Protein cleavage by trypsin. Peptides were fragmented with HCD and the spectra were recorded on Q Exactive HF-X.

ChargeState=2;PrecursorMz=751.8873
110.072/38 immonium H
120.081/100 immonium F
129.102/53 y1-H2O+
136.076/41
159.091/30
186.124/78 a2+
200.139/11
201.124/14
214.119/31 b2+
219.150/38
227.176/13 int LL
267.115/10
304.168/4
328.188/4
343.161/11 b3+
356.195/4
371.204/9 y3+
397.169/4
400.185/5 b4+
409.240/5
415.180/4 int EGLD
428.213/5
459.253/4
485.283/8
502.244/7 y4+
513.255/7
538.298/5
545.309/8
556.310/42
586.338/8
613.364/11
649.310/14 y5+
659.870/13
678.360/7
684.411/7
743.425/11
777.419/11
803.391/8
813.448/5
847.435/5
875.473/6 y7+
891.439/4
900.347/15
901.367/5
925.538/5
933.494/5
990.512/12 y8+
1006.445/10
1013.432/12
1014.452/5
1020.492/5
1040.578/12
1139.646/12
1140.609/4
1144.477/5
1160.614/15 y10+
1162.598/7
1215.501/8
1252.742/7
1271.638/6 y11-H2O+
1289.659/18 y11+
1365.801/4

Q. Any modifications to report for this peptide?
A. No, there is none to report.

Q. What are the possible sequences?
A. NVEGLDLLFMSHK 99%
Further peaks fit a co-eluting peptide: VFGEEDDVLIVDLQKPPTNK, charge 3, m/z 752.73; its peaks: 304.168 = b3+, 459.253 = y4+, 556.310 = y5+, 1040.578 = y9+, 1139.646 = y10+